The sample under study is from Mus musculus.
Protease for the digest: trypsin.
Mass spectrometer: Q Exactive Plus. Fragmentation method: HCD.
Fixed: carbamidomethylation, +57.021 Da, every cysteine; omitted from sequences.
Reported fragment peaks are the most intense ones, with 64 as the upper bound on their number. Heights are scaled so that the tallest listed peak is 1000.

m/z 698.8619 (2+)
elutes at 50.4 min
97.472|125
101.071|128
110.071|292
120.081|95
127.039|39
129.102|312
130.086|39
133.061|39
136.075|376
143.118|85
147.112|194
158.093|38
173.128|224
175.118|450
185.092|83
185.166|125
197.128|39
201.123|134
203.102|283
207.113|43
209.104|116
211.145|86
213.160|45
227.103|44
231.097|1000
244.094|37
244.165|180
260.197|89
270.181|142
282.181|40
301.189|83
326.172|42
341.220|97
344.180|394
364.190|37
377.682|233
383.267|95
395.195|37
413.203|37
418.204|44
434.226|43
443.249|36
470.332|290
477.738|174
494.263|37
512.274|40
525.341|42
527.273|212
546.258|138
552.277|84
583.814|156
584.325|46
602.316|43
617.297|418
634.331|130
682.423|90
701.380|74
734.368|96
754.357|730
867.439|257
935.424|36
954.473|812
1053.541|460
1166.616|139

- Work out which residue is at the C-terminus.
  Arginine [R].

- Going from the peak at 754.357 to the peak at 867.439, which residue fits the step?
  The difference is 113.082, which corresponds to leucine or isoleucine (L/I), residue mass 113.084.

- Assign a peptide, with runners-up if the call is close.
  TEIVSLHAQQDR
Estimated probability: 0.99

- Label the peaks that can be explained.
  b2 = 231.097, y8 = 954.473, y6 = 754.357, y9 = 1053.541, y1 = 175.118, y5 = 617.297, b3 = 344.180, immonium H = 110.071, a2 = 203.102, y7 = 867.439, y6^2 = 377.682, int SL-CO = 173.128, y9^2 = 527.273, y8^2 = 477.738, y10^2 = 583.814, y10 = 1166.616, y4 = 546.258, int SL = 201.123, immonium Q = 101.071, int IV-CO = 185.166, int HA = 209.104, int IV = 213.160, y3 = 418.204, y7^2 = 434.226, b3-H2O = 326.172, b5-H2O = 512.274, y1-NH3 = 158.093, int QD = 244.094, b4 = 443.249

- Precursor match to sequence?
  Since the calculated m/z is 698.8626, the error works out to -1.0 ppm.

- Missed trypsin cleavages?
  There are none.

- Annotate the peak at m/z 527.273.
  m/z 527.273 is assigned as y9^2, that is, the last 9 residues (VSLHAQQDR), charge 2+.